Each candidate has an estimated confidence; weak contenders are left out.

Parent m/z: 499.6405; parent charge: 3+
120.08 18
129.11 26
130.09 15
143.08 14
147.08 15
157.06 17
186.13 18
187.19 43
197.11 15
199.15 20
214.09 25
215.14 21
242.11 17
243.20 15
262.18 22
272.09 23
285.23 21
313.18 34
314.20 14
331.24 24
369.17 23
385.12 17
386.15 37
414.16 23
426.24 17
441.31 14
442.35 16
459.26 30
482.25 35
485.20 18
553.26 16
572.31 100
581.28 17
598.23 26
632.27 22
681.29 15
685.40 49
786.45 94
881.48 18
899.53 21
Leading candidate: VNAAELLTILQALK
Reliability: high, 99%
Modifications: none | Neutral mass: 1495.900 Da | Order not fixed by the main ion series: V1-N2, A4-E5, A12-L13
Annotated peaks:
120.08 18 none
129.11 26 y1-H2O
130.09 15 none
143.08 14 none
147.08 15 y1
157.06 17 none
186.13 18 a2
187.19 43 none
197.11 15 b2-NH3
199.15 20 none
214.09 25 b2
215.14 21 none
242.11 17 y2-H2O
243.20 15 none
262.18 22 none
272.09 23 none
285.23 21 b3
313.18 34 y3-H2O
314.20 14 none
331.24 24 y3
369.17 23 none
385.12 17 none
386.15 37 none
414.16 23 none
426.24 17 none
441.31 14 y8-H2O^2+ or y4-H2O
442.35 16 none
459.26 30 y4
482.25 35 none
485.20 18 b5
553.26 16 none
572.31 100 y5
581.28 17 b6-NH3
598.23 26 b6
632.27 22 none
681.29 15 none
685.40 49 y6
786.45 94 y7
881.48 18 none
899.53 21 y8

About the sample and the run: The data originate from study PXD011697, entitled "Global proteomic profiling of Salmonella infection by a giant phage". The origin of the sample is Salmonella phage SPN3US. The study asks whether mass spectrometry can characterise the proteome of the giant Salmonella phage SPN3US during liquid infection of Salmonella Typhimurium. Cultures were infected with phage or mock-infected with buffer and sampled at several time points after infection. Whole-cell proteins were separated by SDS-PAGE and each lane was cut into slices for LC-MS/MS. Experimental condition: material: cells; medium: M9CA medium with glucose. The sample was digested using trypsin. Data were collected on Orbitrap Fusion Lumos. Expect fragment mass errors of up to 0.5 m/z.